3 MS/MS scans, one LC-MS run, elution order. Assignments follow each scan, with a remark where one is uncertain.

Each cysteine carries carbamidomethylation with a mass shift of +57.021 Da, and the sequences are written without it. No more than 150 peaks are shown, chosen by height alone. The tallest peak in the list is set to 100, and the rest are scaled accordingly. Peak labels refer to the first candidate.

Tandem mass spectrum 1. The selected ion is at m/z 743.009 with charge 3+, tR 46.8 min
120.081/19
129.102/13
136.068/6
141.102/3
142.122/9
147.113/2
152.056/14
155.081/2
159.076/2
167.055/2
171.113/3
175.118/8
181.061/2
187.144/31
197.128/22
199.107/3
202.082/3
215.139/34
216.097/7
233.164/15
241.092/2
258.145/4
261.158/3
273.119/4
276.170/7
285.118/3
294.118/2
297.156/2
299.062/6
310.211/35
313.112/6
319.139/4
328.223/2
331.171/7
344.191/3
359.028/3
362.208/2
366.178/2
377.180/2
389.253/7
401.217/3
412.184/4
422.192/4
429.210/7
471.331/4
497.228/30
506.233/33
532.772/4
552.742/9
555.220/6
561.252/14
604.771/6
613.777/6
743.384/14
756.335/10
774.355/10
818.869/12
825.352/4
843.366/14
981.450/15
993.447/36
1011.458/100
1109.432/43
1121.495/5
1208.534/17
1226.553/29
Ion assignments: 175.118 (y1), 1109.432 (y10), 555.220 (y10^2+), 215.139 (b2), 328.223 (b3), 331.171 (y3-98), 756.335 (y7-98), 843.366 (y8-98), 422.192 (y8-98^2+), 1011.458 (y10-98), 506.233 (y10-98^2+), 1226.553 (y12-98), 613.777 (y12-98^2+), 197.128 (b2-18), 310.211 (b3-18), 187.144 (a2), 159.076 (int SA), 171.113 (int AV), 202.082 (int NS), 216.097 (int SQ), 233.164 (int IF-28), 258.145 (int SAV), 261.158 (int IF), 273.119 (int NSA), 297.156 (int QPA), 319.139 (int FGN), 362.208 (int TIF), 120.081 (F immonium)
Candidates, best first:
  LTIFGNSAVSQPASSSNHSS(+79.97)R	35%
  LTIFGNSAVSQPASSSNHS(+79.97)SR	35%
  LTIFGNSAVSQPAS(+79.97)SSNHSSR	5%
  LTIFGNSAVSQPASSS(+79.97)NHSSR	5%
The doubt is over which residue is modified.
Neutral mass: 2226.005 Da

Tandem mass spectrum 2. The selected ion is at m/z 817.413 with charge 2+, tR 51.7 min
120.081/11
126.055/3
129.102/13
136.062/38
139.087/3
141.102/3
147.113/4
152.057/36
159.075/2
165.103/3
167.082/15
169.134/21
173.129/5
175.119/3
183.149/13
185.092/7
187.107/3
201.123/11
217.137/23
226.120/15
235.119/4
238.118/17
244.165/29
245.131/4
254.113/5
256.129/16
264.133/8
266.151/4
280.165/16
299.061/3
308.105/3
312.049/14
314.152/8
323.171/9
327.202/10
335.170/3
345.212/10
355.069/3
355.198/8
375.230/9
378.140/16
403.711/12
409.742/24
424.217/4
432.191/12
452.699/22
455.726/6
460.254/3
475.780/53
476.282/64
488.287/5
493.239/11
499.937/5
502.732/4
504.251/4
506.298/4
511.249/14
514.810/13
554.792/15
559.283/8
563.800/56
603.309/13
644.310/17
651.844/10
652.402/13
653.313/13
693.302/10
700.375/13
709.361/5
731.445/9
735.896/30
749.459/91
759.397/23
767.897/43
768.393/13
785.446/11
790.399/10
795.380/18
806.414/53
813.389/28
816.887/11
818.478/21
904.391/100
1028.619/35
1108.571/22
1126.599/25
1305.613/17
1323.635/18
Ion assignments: none
Candidates, best first: none found
Neutral mass: 1632.811 Da

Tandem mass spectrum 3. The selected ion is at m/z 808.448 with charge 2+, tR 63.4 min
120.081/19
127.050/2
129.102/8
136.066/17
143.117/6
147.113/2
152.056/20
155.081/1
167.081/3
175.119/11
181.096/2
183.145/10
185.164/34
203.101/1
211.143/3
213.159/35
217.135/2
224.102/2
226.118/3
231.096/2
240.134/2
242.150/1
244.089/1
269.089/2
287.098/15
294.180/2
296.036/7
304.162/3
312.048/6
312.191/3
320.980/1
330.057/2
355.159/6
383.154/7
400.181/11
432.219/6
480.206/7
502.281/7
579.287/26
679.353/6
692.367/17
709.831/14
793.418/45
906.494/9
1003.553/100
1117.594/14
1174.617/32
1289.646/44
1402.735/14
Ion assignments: none
Candidates, best first: none found
Neutral mass: 1614.881 Da

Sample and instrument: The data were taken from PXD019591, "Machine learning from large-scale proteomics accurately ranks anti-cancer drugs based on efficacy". The sample was taken from Homo sapiens. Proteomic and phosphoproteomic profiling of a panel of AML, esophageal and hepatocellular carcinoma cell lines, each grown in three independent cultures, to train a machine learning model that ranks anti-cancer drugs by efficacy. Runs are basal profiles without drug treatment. Experimental condition: material: cancer cell line. Proteins were digested with trypsin. The mass spectrometer used for acquisition was Q Exactive Plus.